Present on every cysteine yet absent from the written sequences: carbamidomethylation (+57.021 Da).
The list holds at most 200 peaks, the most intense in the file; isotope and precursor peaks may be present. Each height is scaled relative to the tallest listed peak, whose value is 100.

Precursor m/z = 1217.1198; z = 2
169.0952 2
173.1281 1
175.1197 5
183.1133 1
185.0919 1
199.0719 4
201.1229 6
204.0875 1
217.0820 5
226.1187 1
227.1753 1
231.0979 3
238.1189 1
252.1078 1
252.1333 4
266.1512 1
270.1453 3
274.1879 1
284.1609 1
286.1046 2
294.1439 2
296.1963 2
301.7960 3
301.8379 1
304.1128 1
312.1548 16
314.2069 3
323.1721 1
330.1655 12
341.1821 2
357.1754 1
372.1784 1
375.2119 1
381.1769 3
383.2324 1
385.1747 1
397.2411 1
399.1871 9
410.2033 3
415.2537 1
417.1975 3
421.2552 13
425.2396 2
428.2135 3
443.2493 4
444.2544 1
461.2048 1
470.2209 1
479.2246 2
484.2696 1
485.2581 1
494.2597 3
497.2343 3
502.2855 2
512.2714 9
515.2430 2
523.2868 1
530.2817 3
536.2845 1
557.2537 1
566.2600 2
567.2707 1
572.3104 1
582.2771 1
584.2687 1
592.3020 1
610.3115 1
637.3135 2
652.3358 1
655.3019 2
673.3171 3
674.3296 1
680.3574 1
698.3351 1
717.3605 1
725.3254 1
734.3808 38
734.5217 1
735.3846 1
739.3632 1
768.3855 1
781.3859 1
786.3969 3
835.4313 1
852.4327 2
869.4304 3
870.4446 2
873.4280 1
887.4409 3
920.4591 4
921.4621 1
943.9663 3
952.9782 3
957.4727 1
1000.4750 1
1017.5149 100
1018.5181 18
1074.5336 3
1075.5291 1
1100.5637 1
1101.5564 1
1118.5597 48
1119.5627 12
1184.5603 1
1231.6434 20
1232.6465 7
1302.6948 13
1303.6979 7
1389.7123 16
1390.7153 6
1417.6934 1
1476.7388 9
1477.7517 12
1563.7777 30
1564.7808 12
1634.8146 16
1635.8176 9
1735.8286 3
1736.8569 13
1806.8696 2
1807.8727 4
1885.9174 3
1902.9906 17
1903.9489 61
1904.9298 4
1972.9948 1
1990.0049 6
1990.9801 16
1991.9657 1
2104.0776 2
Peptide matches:
- ESILSPATASSSALTPWPTDFVR | 0.99
Modified residues: none; Elemental formula: C109H169N27O36; Precursor error: +1.1 ppm; Share of listed intensity explained: 78%; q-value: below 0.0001; Source protein: AAA+ ATPase domain-containing protein (SMACR_02851, A0A8S8ZX32); Position in protein: 560-582
Peak identities: 169.0952 = int PA | 173.1281 = int SI-28 | 175.1197 = y1 | 183.1133 = int SI-18 | 185.0919 = int SP | 199.0719 = b2-18 | 201.1229 = int SI | 217.0820 = b2 | 227.1753 = int IL | 252.1333 = int PAT-18 | 270.1453 = int PAT | 274.1879 = y2 | 296.1963 = int SIL-18 | 312.1548 = b3-18 | 314.2069 = int SIL | 330.1655 = b3 | 341.1821 = int PATA | 357.1754 = int SPAT | 415.2537 = a4 | 421.2552 = y3 | 425.2396 = b4-18 | 428.2135 = int PATAS | 443.2493 = b4 | 444.2544 = b4 13C | 461.2048 = int PTDF | 502.2855 = a5 | 512.2714 = b5-18 | 515.2430 = int PATASS | 530.2817 = b5 | 536.2845 = y4 | 680.3574 = b7-18 | 717.3605 = y6-17 | 734.3808 = y6 | 735.3846 = y6 13C | 920.4591 = y7 | 921.4621 = y7 13C | 943.9663 = y18-17^2+ | 1017.5149 = y8 | 1018.5181 = y8 13C | 1118.5597 = y9 | 1119.5627 = y9 13C | 1231.6434 = y10 | 1232.6465 = y10 13C | 1302.6948 = y11 | 1303.6979 = y11 13C | 1389.7123 = y12 | 1390.7153 = y12 13C | 1476.7388 = y13 | 1477.7517 = y13 13C | 1563.7777 = y14 | 1564.7808 = y14 13C | 1634.8146 = y15 | 1635.8176 = y15 13C | 1903.9489 = y18 | 1990.9801 = y19 | 2104.0776 = y20

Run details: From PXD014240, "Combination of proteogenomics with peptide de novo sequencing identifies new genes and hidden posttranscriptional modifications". This sample is of Sordaria macrospora origin. Recorded for this sample: strain: R19027 (wild type); genotype: wild type; genome: PRJNA391581; material: mycelium; time: 7 days; medium: BMM liquid medium; method: trypsin digestion, pH 8. Digestion enzyme: trypsin.